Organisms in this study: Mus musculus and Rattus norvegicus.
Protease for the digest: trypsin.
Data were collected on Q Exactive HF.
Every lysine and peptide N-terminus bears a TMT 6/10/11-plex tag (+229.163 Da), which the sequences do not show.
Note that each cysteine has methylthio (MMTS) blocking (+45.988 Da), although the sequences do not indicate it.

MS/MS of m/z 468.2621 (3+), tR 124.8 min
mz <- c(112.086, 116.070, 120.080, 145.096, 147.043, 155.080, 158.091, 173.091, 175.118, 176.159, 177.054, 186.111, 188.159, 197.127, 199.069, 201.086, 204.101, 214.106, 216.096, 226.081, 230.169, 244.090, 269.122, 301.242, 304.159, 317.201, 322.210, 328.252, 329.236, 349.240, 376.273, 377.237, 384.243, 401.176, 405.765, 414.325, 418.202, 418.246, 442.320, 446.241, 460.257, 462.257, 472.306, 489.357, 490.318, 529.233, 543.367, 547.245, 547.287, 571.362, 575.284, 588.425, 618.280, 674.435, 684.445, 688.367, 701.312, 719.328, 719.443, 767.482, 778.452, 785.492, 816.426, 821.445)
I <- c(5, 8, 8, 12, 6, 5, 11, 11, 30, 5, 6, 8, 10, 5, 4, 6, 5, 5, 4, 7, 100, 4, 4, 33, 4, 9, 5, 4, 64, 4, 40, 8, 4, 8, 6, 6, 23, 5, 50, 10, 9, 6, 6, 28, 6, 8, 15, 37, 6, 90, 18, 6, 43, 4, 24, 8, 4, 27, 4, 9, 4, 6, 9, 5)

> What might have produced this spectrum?
* VLELTAENER | 0.99

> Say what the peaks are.
112.086 imm R-NH3
145.096 internal-TA-CO
155.080 internal-TA-H2O
158.091 y1-NH3
173.091 internal-TA
175.118 y1
201.086 internal-AE
216.096 internal-EN-CO
226.081 internal-EN-H2O
230.169 tag ion
244.090 internal-EN
301.242 a1
304.159 y2
329.236 b1
401.176 y3-NH3
414.325 a2
418.202 y3
442.320 b2
462.257 precursor-H2O+++
529.233 y4-H2O
543.367 a3
547.245 y4
571.362 b3
618.280 y5
684.445 b4
701.312 y6-H2O
719.328 y6
767.482 b5-H2O
785.492 b5

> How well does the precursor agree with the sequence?
Calculated m/z 468.2628 implies an error of -1.6 ppm.

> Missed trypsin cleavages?
No site was missed.

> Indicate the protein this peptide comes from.
CCAAT/enhancer-binding protein beta (Cebpb, P28033, Mus musculus), residues 254 to 263 (shared; other genes: 1).